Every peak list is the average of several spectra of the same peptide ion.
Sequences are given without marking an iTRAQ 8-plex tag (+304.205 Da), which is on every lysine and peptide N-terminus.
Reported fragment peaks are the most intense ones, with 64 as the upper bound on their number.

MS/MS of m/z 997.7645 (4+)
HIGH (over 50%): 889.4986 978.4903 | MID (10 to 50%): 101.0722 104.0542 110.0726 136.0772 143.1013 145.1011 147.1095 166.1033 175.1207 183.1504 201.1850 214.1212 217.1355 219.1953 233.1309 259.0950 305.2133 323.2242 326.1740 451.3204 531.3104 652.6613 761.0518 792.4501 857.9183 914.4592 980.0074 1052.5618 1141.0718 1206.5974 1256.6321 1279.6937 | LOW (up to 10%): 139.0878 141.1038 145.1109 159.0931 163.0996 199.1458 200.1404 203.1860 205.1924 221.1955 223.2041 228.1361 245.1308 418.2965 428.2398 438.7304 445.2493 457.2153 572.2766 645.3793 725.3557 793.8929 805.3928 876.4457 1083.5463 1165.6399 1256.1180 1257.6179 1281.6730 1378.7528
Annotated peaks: 175.1207 y1 +R, 645.3793 y6, 792.4501 y7 +F, 889.4986 y8 +P, 445.2493 y8 2+, 1052.5618 y9 +Y, 1165.6399 y10 +L, 1279.6937 y11 +N, 1378.7528 y12 +V, 876.4457 b5, 438.7304 b5 2+, 725.3557 b10 2+, 793.8929 b11 2+ +H, 857.9183 b12 2+ +Q, 572.2766 b12 3+, 914.4592 b13 2+ +I, 978.4903 b14 2+ +Q, 652.6613 b14 3+, 1083.5463 b16 2+ +PI, 1141.0718 b17 2+ +D, 761.0518 b17 3+, 1206.5974 b18 2+ +M, 1256.1180 b19 2+ +V, 199.1458 VV internal, 200.1404 NL-CO internal, 214.1212 VN internal, 217.1355 IM-CO internal, 228.1361 NL internal, 245.1308 IM internal, 259.0950 EE internal, 326.1740 PID internal, 457.2153 PIDM internal, 101.0722 immonium Q, 104.0542 immonium M, 110.0726 immonium H, 136.0772 immonium Y, 305.2133 intact tag, 1256.6321 b19 2+ isotope
Suggested sequence: RGQDDAIMEEHQIQPIDMVVVNLYPFAQTVAR - very high
Mods: only the fixed ones
Chemical formula: C168[13C]7H279N48[15N]O53S2
Theoretical neutral mass: 3987.0289 Da
Share of listed intensity explained: 71%
Bond coverage: 18 of 31
Source protein: Bifunctional purine biosynthesis protein PurH (purH, P15639)
Residues: 83-114

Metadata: The analysed material came from Escherichia coli. Fragmented by HCD.